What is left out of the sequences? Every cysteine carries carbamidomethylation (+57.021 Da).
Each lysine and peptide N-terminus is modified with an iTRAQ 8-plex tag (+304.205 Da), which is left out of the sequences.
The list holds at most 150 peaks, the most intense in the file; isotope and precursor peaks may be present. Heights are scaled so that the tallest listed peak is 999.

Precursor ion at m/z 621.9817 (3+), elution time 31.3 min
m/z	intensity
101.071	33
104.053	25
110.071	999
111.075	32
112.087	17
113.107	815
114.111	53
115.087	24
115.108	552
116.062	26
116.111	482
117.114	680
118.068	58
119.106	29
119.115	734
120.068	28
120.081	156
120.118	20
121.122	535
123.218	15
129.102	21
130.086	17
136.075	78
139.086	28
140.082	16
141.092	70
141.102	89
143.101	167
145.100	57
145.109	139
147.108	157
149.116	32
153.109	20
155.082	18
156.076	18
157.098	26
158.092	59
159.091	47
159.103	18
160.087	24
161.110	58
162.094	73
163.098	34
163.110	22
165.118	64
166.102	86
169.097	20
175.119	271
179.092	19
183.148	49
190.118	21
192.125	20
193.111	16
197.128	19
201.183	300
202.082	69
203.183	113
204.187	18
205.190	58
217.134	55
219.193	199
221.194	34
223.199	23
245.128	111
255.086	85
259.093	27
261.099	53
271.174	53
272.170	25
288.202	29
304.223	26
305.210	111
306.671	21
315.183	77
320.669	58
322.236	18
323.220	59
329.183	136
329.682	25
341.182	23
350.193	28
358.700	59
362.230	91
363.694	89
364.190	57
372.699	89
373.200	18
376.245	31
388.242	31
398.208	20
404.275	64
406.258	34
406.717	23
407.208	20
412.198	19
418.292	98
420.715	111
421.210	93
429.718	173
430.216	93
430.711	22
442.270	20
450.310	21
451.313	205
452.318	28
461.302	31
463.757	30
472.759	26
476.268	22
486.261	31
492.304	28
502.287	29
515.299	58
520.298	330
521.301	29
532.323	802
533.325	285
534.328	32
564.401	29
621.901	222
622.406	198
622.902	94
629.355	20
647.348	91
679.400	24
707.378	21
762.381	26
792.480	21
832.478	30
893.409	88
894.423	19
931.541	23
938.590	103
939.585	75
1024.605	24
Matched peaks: 104.053 imm(M); 110.071 imm(H); 111.075 imm(H) iso1; 112.087 imm(R-NH3); 113.107 reporter ion; 114.111 reporter ion; 115.108 reporter ion; 116.111 reporter ion; 117.114 reporter ion; 119.106 reporter ion; 119.115 reporter ion; 120.118 reporter ion; 121.122 reporter ion; 158.092 y1-NH3; 175.119 y1; 202.082 internal SN; 217.134 internal PF-CO; 245.128 internal PF; 271.174 y2-NH3; 288.202 y2; 305.210 cleaved tag; 320.669 b3-NH3^2; 329.183 b3^2; 329.682 b3^2 iso1; 363.694 b4-H2O^2; 364.190 b4-NH3^2; 372.699 b4^2; 373.200 b4^2 iso1; 406.258 b1; 420.715 b5-H2O^2; 421.210 b5-NH3^2; 429.718 b5^2; 430.216 b5^2 iso1; 486.261 b6^2; 492.304 a2; 502.287 b2-H2O; 515.299 y4-NH3; 520.298 b2; 521.301 b2 iso1; 532.323 y4; 533.325 y4 iso1; 534.328 y4 iso2; 629.355 a3; 647.348 y5; 762.381 y6; 893.409 y7
Candidates, best first: {"TNHSNIMDDPFIR": 0.99}
Monoisotopic mass: 1862.9252 Da
Mass error: -1.0 ppm
Explained intensity: 64%
Precursor neutral mass: 1862.923 Da

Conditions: Enzyme: trypsin. The instrument used was Q Exactive.